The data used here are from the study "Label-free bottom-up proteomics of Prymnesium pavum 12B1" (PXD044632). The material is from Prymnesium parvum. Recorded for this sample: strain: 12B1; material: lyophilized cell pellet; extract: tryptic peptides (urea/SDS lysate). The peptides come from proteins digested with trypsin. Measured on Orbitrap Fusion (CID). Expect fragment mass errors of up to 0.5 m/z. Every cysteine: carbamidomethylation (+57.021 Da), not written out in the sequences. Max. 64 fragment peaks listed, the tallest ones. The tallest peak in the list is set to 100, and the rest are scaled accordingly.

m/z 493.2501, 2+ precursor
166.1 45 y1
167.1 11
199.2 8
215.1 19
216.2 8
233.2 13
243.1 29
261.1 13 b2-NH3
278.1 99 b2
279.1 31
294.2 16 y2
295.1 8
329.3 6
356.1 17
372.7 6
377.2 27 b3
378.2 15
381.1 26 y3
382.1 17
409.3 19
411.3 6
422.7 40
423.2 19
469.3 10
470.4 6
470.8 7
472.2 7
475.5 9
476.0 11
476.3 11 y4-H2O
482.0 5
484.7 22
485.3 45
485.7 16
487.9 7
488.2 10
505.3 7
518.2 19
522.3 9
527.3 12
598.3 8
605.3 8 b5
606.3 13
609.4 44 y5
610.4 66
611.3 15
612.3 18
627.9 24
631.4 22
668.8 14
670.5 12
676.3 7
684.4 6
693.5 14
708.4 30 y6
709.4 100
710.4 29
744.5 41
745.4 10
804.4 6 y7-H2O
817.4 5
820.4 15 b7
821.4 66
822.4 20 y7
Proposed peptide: YNVDLSKF [high]
Monoisotopic mass: 984.4916 Da
Explained intensity: 28%
Source protein: Large ribosomal subunit protein bL28c (AB1Y20_014095, A0AB34IGC7)
Taxon: Prymnesium parvum